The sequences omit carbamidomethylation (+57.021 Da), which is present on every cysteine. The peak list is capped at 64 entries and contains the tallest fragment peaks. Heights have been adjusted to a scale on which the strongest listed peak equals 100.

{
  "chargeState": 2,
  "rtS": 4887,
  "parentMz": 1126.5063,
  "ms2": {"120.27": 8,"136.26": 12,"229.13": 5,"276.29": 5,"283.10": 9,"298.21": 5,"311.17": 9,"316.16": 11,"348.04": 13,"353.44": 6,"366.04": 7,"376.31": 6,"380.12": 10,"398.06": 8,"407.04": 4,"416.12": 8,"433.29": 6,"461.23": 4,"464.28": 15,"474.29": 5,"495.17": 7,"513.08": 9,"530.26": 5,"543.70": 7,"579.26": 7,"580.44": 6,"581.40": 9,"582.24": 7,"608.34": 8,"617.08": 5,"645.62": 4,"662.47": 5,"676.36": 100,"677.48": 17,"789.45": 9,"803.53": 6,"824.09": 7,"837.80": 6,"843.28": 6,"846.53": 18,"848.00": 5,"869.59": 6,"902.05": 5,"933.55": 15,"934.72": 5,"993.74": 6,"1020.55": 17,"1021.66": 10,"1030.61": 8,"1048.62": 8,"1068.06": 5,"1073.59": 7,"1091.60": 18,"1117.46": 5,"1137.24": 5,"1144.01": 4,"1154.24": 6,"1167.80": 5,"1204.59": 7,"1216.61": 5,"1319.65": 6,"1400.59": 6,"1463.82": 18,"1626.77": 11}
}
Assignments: 676.36 = y6, 1091.60 = y11, 1463.82 = y15 or b14, 846.53 = y8 or b7, 1020.55 = y10 or a9, 677.48 = y6 13C, 464.28 = y4, 933.55 = y9 or b8, 136.26 = Y immonium, 1626.77 = y16, 316.16 = b3, 789.45 = b6 or y7, 1030.61 = b9-H2O, 608.34 = b5-H2O, 1048.62 = b9, 120.27 = F immonium, 579.26 = y5, 1073.59 = y11-H2O, 298.21 = b3-H2O, 229.13 = b2, 276.29 = y2, 461.23 = b4-H2O
Proposed peptides:
#1 IDSYFYGSDLASSGLPDGMEK - 99%
Mods: none
Molecular formula: C99H146N22O36S
Theoretical neutral mass: 2250.9991 Da
Precursor mass error: -0.5 ppm
Cleavages seen: 9 of 20
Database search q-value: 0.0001

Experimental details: The biological material was derived from Methylorubrum extorquens PA1. The protein sample was treated with trypsin for digestion. The instrument was Orbitrap Fusion, and the fragmentation method was HCD. Fragment masses are of low resolution, good to about 0.5 m/z.